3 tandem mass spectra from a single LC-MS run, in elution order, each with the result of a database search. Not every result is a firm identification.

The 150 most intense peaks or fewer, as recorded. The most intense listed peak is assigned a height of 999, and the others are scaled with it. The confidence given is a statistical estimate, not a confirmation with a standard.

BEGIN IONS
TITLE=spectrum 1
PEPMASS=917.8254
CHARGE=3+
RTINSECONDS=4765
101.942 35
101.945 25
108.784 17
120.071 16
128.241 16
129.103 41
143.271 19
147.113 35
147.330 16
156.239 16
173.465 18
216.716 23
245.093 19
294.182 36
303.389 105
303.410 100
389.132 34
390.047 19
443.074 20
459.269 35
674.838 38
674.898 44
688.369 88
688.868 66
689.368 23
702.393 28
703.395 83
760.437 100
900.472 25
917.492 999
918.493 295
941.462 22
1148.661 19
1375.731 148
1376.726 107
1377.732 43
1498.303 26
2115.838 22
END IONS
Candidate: unassigned

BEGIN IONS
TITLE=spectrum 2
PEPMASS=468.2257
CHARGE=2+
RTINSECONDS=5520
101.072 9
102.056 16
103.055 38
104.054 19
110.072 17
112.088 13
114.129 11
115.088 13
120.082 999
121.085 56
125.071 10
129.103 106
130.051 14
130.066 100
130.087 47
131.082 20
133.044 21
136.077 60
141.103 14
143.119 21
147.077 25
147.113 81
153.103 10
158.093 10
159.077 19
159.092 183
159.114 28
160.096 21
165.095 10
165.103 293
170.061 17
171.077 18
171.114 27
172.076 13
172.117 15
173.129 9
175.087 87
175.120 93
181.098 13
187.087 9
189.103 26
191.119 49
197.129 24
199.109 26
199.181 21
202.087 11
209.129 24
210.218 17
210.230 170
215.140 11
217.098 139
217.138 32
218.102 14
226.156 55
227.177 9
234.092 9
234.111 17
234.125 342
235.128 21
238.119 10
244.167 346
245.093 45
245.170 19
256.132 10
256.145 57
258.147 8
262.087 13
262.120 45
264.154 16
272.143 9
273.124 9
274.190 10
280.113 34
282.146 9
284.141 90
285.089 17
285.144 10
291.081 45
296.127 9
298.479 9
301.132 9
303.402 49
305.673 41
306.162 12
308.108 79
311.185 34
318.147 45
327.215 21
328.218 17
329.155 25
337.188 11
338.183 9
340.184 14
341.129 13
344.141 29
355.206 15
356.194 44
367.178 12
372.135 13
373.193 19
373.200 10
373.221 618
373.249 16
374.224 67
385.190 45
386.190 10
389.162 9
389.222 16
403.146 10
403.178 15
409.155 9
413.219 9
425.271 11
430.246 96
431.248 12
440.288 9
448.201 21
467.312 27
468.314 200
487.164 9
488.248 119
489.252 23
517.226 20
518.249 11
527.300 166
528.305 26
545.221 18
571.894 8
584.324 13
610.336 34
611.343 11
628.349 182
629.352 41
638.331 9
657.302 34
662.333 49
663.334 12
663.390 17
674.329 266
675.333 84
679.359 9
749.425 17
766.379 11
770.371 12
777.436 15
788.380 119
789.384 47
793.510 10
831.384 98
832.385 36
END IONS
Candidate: FC[+57.0215]TPWPK
Match confidence: 0.90
Calculated mass: 934.4371 Da
Error: -0.3 ppm
Protein match: LD06441p (mRpS35, Q9VZX6)
Residues: 141-147
Peak labels:
- 147.113: y1
- 244.167: y2
- 430.246: y3
- 527.300: y4
- 264.154: y4^2+
- 628.349: y5
- 788.380: y6
- 308.108: b2
- 409.155: b3
- 129.103: y1-H2O
- 130.087: y1-NH3
- 226.156: y2-H2O
- 413.219: y3-NH3
- 610.336: y5-H2O
- 305.673: y5-H2O^2+
- 306.162: y5-NH3^2+
- 770.371: y6-H2O
- 280.113: a2
- 367.178: internal TPW-H2O
- 385.190: internal TPW
- 545.221: internal C[+57.0215]TPW
- 120.082: immonium F
- 133.044: immonium C(cam)
- 159.092: immonium W
- 121.085: immonium F isotope
- 160.096: immonium W isotope
- 245.170: y2 isotope
- 386.190: internal TPW isotope
- 431.248: y3 isotope
- 528.305: y4 isotope
- 611.343: y5-H2O isotope
- 629.352: y5 isotope
- 789.384: y6 isotope

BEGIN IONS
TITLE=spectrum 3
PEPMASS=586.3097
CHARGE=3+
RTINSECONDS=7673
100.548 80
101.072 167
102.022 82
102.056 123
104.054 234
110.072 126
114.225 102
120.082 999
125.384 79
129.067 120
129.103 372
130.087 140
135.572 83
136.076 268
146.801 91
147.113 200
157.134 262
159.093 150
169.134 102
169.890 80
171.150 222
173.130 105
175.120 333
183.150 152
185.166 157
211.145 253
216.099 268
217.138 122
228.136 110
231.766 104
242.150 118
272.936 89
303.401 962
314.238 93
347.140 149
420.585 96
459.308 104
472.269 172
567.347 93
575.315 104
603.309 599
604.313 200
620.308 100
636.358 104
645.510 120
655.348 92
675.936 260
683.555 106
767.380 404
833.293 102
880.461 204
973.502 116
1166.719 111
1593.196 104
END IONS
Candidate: no confident match

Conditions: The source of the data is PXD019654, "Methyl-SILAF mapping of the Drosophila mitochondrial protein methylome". The origin of the sample is Drosophila melanogaster. The protease here was trypsin. Fragmented using HCD.